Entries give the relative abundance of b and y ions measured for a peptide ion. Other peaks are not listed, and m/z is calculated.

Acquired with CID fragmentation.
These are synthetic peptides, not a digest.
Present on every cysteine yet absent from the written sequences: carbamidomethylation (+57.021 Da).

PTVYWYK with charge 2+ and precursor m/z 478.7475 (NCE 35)
- 147.113 600 [y1]
- 199.108 2300 [b2]
- 298.176 400 [b3]
- 310.176 700 [y2]
- 461.239 1700 [b4]
- 496.255 800 [y3]
- 647.319 500 [b5]
- 659.319 5200 [y4]
- 758.387 9999 [y5]
- 810.382 600 [b6]
- 859.435 5000 [y6]

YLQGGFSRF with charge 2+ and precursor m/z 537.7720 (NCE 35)
- 166.086 1500 [y1]
- 277.155 2800 [b2]
- 278.648 500 [y4++]
- 322.187 1400 [y2]
- 335.669 100 [y6++]
- 399.698 3899 [y7++]
- 405.213 5200 [b3]
- 409.219 1700 [y3]
- 455.233 9999 [b8++]
- 456.240 700 [y8++]
- 462.235 700 [b4]
- 519.256 2600 [b5]
- 556.288 800 [y4]
- 613.309 1899 [y5]
- 666.325 600 [b6]
- 670.331 8300 [y6]
- 753.357 200 [b7]
- 798.389 7201 [y7]
- 909.458 1600 [b8]
- 911.473 200 [y8]

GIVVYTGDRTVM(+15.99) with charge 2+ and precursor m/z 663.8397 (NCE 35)
- 265.122 1100 [y2]
- 270.181 1400 [b3]
- 366.169 500 [y3]
- 369.250 1400 [b4]
- 398.187 200 [y7++]
- 479.719 400 [y8++]
- 481.259 300 [b9++]
- 522.270 1000 [y4]
- 529.253 800 [y9++]
- 532.313 2500 [b5]
- 578.787 900 [y10++]
- 581.317 800 [b11++]
- 633.361 2400 [b6]
- 635.329 900 [y11++]
- 637.297 900 [y5]
- 690.382 400 [b7]
- 694.319 3899 [y6]
- 795.367 3798 [y7]
- 805.409 500 [b8]
- 958.430 4699 [y8]
- 961.510 1700 [b9]
- 1057.498 1500 [y9]
- 1062.558 2500 [b10]
- 1156.567 200 [y10]
- 1161.626 9999 [b11]

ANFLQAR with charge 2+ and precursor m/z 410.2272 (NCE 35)
- 175.119 1500 [y1]
- 186.087 4099 [b2]
- 246.156 2400 [y2]
- 317.687 1700 [y5++]
- 333.156 4399 [b3]
- 374.215 9301 [y3]
- 446.240 1899 [b4]
- 487.299 7299 [y4]
- 574.298 900 [b5]
- 634.367 9999 [y5]
- 645.336 600 [b6]

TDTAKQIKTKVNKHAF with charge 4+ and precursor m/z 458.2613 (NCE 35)
- 166.086 300 [y1]
- 217.082 600 [b2]
- 237.123 300 [y2]
- 358.198 200 [y6++]
- 374.182 200 [y3]
- 395.908 200 [y10+++]
- 405.575 200 [b11+++]
- 438.594 300 [y11+++]
- 443.589 500 [b12+++]
- 472.769 300 [y8++]
- 481.293 600 [y12+++]
- 486.288 300 [b13+++]
- 504.972 1200 [y13+++]
- 531.974 700 [b14+++]
- 536.817 300 [y9++]
- 538.654 9999 [y14+++]
- 555.653 3100 [b15+++]
- 576.997 2800 [y15+++]
- 593.359 200 [y10++]
- 616.320 100 [y5]
- 657.388 300 [y11++]
- 715.389 100 [y6]
- 721.436 300 [y12++]
- 728.928 200 [b13++]

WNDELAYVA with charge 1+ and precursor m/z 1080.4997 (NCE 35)
- 416.156 400 [b3]
- 545.199 300 [b4]
- 658.283 400 [b5]
- 729.320 1400 [b6]
- 780.377 100 [y7]
- 892.384 4299 [b7]
- 991.452 9999 [b8]

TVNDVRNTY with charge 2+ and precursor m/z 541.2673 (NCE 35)
- 182.081 700 [y1]
- 201.123 2500 [b2]
- 283.129 300 [y2]
- 315.166 300 [b3]
- 397.172 200 [y3]
- 430.193 800 [b4]
- 441.209 3100 [y7++]
- 450.730 4099 [b8++]
- 490.743 200 [y8++]
- 529.262 500 [b5]
- 553.273 2099 [y4]
- 652.341 1300 [y5]
- 685.363 600 [b6]
- 767.368 1300 [y6]
- 799.406 600 [b7]
- 881.411 9999 [y7]
- 900.453 1500 [b8]

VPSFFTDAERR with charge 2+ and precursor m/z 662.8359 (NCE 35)
- 284.160 300 [b3]
- 331.220 3701 [y2]
- 374.191 200 [y6++]
- 431.229 400 [b4]
- 447.725 400 [y7++]
- 460.263 300 [y3]
- 521.259 1200 [y8++]
- 531.300 9999 [y4]
- 564.775 4299 [y9++]
- 575.780 500 [b10++]
- 578.297 700 [b5]
- 613.302 5200 [y10++]
- 646.327 1300 [y5]
- 679.345 200 [b6]
- 747.374 700 [y6]
- 794.372 5400 [b7]
- 865.409 300 [b8]
- 894.443 600 [y7]
- 994.452 1899 [b9]
- 1041.511 200 [y8]
- 1128.543 400 [y9]
- 1150.553 2199 [b10]

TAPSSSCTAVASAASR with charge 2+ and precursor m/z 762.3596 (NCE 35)
- 404.225 100 [y4]
- 491.257 400 [y5]
- 562.294 700 [y6]
- 661.363 300 [y7]
- 676.317 9999 [y14++]
- 691.272 200 [b7]
- 711.836 200 [y15++]
- 732.400 200 [y8]
- 833.448 200 [y9]
- 863.356 100 [b9]
- 962.425 300 [b10]
- 993.478 200 [y10]
- 1033.462 200 [b11]
- 1080.510 200 [y11]

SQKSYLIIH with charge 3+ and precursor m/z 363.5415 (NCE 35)
- 156.077 2300 [y1]
- 191.626 800 [y3++]
- 216.098 1300 [b2]
- 248.168 2500 [y4++]
- 269.161 2300 [y2]
- 297.648 900 [b5++]
- 329.700 500 [y5++]
- 344.193 300 [b3]
- 354.190 5297 [b6++]
- 382.245 9999 [y3]
- 410.732 1200 [b7++]
- 431.225 1100 [b4]
- 437.263 4199 [y7++]
- 467.274 300 [b8++]
- 495.329 3501 [y4]
- 501.293 500 [y8++]
- 594.288 1800 [b5]
- 658.392 200 [y5]
- 707.372 800 [b6]
- 745.424 200 [y6]

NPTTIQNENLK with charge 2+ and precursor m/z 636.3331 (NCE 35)
- 212.103 860 [b2]
- 260.197 645 [y2]
- 309.166 107 [y5++]
- 313.151 752 [b3]
- 373.196 215 [y6++]
- 374.240 1290 [y3]
- 414.198 968 [b4]
- 429.738 1183 [y7++]
- 480.261 430 [y8++]
- 503.282 1505 [y4]
- 527.282 968 [b5]
- 530.785 3225 [y9++]
- 579.312 9999 [y10++]
- 617.325 5805 [y5]
- 655.341 1075 [b6]
- 745.384 9355 [y6]
- 769.384 538 [b7]
- 858.468 7416 [y7]
- 898.427 860 [b8]
- 959.516 6772 [y8]
- 1012.469 538 [b9]
- 1060.563 2473 [y9]
- 1125.553 1827 [b10]

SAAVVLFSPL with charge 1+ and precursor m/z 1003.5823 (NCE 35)
- 428.250 300 [b5]
- 541.334 900 [b6]
- 576.339 400 [y5]
- 675.408 600 [y6]
- 688.403 2500 [b7]
- 774.476 200 [y7]
- 775.435 9999 [b8]
- 845.513 200 [y8]
- 872.488 300 [b9]
- 916.550 100 [y9]

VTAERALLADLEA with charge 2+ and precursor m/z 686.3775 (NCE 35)
- 201.123 600 [b2]
- 219.098 400 [y2]
- 332.182 400 [y3]
- 401.203 200 [b4]
- 447.209 1700 [y4]
- 463.277 200 [b9++]
- 518.246 1800 [y5]
- 520.790 700 [b10++]
- 550.801 200 [y10++]
- 557.304 700 [b5]
- 577.332 2099 [b11++]
- 586.320 400 [y11++]
- 628.341 2199 [b6]
- 631.330 1999 [y6]
- 636.843 400 [y12++]
- 641.854 9999 [b12++]
- 741.425 2300 [b7]
- 744.414 500 [y7]
- 815.451 200 [y8]
- 854.509 3999 [b8]
- 925.547 6098 [b9]
- 971.552 200 [y9]
- 1040.573 1899 [b10]
- 1153.658 1999 [b11]
- 1171.632 100 [y11]